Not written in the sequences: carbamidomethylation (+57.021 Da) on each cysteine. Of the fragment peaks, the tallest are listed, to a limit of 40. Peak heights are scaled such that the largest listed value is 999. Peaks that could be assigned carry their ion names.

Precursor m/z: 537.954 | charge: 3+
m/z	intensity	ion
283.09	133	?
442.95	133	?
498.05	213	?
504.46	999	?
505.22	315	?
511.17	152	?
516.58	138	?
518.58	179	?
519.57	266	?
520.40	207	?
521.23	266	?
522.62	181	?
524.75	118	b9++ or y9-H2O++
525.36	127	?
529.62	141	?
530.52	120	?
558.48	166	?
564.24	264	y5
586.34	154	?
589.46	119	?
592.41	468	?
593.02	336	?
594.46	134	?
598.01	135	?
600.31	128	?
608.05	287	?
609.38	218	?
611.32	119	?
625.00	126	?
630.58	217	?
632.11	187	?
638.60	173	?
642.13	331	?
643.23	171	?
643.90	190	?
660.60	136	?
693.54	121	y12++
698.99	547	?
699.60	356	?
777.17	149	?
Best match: IIATFPEYLSDSQK
Posterior probability: 60%
Also possible: none of these, probability 40%
Measured neutral mass: 1610.840 Da

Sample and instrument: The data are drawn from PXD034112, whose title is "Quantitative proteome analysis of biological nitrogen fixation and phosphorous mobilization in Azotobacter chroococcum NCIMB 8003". Enzyme: trypsin. Run on Orbitrap Fusion, fragmented with CID. Fragment tolerance: 0.5 m/z.